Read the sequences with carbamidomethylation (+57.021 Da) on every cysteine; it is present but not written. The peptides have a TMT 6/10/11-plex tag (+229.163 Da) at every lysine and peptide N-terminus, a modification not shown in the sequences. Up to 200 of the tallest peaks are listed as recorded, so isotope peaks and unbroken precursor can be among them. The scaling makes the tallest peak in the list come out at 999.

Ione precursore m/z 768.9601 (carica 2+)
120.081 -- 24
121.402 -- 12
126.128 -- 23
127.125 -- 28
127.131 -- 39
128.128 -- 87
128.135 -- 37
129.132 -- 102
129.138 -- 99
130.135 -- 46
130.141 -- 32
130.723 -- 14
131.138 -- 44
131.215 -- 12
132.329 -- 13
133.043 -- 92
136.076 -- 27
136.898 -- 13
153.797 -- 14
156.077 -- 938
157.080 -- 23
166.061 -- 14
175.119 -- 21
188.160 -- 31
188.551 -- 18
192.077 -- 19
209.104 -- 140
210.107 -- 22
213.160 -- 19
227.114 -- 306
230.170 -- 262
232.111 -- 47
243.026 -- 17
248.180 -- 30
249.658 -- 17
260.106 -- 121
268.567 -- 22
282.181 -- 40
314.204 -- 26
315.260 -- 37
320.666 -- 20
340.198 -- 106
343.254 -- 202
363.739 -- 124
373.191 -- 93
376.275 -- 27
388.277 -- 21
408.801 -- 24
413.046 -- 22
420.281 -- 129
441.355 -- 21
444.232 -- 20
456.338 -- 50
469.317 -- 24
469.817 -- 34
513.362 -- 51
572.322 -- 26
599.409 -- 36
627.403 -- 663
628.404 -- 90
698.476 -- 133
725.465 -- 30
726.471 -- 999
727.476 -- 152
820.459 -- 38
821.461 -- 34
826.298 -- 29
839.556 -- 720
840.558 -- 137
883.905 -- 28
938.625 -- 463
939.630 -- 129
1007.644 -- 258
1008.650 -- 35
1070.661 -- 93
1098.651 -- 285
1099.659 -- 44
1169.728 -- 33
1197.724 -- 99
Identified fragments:
- tag reporter, 126.128
- tag reporter, 127.125
- tag reporter, 127.131
- tag reporter, 128.128
- tag reporter, 128.135
- tag reporter, 129.132
- tag reporter, 129.138
- tag reporter, 130.135
- tag reporter, 130.141
- tag reporter, 131.138
- immonium C(cam), 133.043
- y1, 156.077
- y1 13C, 157.080
- y2-H2O, 209.104
- y2-H2O 13C, 210.107
- int. VL, 213.160
- y2, 227.114
- cleaved tag, 230.170
- int. VC-CO, 232.111
- int. VC, 260.106
- a1, 315.260
- y3, 340.198
- b1, 343.254
- int. LVC, 373.191
- b2, 456.338
- b3, 513.362
- a4, 599.409
- b4, 627.403
- b4 13C, 628.404
- a5, 698.476
- b5, 726.471
- b5 13C, 727.476
- b6, 839.556
- b6 13C, 840.558
- b7, 938.625
- b7 13C, 939.630
- a8, 1070.661
- b8, 1098.651
- b8 13C, 1099.659
- a9, 1169.728
- b9, 1197.724
Shortlist:
1. LLGNVLVCVLAH - confident
Precursor error: -0.3 ppm; Explained intensity: 84%; Bonds covered: 11 of 11; Source protein: Hemoglobin subunit beta (HBB, P68871); Species: Homo sapiens

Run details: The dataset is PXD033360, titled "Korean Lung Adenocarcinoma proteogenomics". Organism(s): Homo sapiens. Sample conditions: material: lung tissue; clinical group: never-smoker lung adenocarcinoma without EGFR or ALK alteration; extract: tryptic peptides, high-pH reversed-phase fraction, global proteome; fraction: 1. Digestion was done with trypsin. The peptide ions were fragmented by HCD; the mass spectrometer was Q Exactive.